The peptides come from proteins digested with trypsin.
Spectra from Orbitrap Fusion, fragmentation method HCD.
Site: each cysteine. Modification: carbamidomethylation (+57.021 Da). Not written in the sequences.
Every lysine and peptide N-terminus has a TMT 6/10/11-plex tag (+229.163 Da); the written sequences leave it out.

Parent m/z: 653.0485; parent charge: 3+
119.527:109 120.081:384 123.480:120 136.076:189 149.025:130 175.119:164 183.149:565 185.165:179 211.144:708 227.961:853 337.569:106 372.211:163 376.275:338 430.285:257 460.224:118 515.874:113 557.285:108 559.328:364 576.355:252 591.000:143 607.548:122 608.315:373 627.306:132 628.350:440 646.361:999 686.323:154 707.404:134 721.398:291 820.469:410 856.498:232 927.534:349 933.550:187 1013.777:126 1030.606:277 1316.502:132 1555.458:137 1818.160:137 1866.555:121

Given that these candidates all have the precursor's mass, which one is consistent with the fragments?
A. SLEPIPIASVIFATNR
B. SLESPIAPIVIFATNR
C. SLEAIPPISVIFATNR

B, that is, SLESPIAPIVIFATNR. How many b and y ions match? 6 for A, 11 for B and 6 for C.

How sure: high, 99%
Fragment annotation: 120.081 is imm(F), 175.119 is y1+, 183.149 is PI-CO internal, 211.144 is PI internal, 430.285 is b2+, 559.328 is b3+, 608.315 is y5+, 628.350 is b4-H2O+, 646.361 is b4+, 721.398 is y6+, 820.469 is y7+, 856.498 is b6+, 927.534 is b7+, 933.550 is y8+, 1030.606 is y9+